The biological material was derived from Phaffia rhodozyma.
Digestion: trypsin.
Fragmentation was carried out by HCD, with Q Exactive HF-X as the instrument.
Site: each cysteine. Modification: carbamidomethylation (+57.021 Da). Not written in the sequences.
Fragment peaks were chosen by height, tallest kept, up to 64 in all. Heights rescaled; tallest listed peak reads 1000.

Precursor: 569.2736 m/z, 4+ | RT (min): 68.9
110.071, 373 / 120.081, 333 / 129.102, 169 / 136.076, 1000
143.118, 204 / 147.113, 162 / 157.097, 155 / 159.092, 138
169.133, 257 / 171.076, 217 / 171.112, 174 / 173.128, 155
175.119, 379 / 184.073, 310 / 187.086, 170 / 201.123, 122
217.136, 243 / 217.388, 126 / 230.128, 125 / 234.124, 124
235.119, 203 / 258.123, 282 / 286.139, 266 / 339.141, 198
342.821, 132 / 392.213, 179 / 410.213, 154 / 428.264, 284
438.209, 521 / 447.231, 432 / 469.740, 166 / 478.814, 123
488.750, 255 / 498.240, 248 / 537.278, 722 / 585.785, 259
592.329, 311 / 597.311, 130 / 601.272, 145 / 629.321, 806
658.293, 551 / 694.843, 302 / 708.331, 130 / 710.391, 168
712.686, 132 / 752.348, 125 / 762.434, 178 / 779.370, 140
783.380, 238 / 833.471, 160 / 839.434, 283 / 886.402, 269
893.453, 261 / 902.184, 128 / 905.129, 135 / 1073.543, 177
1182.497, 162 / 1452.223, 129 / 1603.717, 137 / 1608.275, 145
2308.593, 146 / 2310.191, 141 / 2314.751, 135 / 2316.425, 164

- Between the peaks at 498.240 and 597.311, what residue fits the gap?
  A difference of 99.071 is observed; it matches valine (V), residue mass 99.068.

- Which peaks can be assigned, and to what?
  {"175.119": "y1", "498.240": "y4", "597.311": "y5", "710.391": "y6", "839.434": "y7", "488.750": "y8 2+", "1073.543": "y9", "537.278": "y9 2+", "629.321": "y11 2+", "694.843": "y12 2+", "752.348": "y13 2+", "339.141": "b3", "438.209": "b4", "601.272": "b5", "658.293": "b6", "886.402": "b8", "410.213": "a4", "143.118": "internal-GI-CO", "171.112": "internal-GI", "235.119": "internal-PH", "286.139": "internal-GID", "110.071": "H immonium", "136.076": "Y immonium"}

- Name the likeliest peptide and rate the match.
  #1 HSNVYGIDMPSPHELVAHDR: 0.99

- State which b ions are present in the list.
  b3, b4, b5, b6 and b8.

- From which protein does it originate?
  Glutamate--tRNA ligase, mitochondrial (A0A0F7SPN7), residues 943 to 962.